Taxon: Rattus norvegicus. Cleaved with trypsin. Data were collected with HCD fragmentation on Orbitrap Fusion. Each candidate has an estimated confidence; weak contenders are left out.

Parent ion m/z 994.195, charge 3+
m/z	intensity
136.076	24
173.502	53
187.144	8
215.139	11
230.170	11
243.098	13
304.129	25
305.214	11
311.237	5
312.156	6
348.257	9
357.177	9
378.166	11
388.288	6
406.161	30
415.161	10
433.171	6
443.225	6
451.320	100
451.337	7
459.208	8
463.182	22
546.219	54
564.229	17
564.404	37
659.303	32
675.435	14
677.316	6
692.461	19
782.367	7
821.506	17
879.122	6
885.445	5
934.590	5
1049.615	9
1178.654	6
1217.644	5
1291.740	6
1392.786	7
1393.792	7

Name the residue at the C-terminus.
Residue: lysine (K).

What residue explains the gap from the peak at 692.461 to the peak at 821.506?
A difference of 129.045 is observed; it matches glutamate (E), residue mass 129.043.

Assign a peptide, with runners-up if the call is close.
(+42.01)-AEYGTLLQDLTNNITLEDLEQLK(+304.21)
Confidence in the match: 99%

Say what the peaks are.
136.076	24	immonium Y
173.502	53	n/a
187.144	8	int(TL-CO)
215.139	11	int(TL)
230.170	11	n/a
243.098	13	b2
304.129	25	n/a
305.214	11	cleaved tag
311.237	5	n/a
312.156	6	n/a
348.257	9	n/a
357.177	9	int(LQD)
378.166	11	a3
388.288	6	n/a
406.161	30	b3
415.161	10	n/a
433.171	6	n/a
443.225	6	int(LTNN)
451.320	100	y1
451.337	7	n/a
459.208	8	int(TLED)
463.182	22	b4
546.219	54	b5-H2O
564.229	17	b5
564.404	37	y2
659.303	32	b6-H2O
675.435	14	y3-NH3
677.316	6	b6
692.461	19	y3
782.367	7	n/a
821.506	17	y4
879.122	6	n/a
885.445	5	n/a
934.590	5	y5
1049.615	9	y6
1178.654	6	y7
1217.644	5	n/a
1291.740	6	y8
1392.786	7	y9
1393.792	7	y9 M+1

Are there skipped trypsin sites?
No, none.

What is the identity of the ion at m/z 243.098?
The peak at m/z 243.098 belongs to b2, i.e. the first 2 residues (AE), charge 1+.

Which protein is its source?
Astrocytic phosphoprotein PEA-15 (Pea15, Q5U318), residues 2 to 24.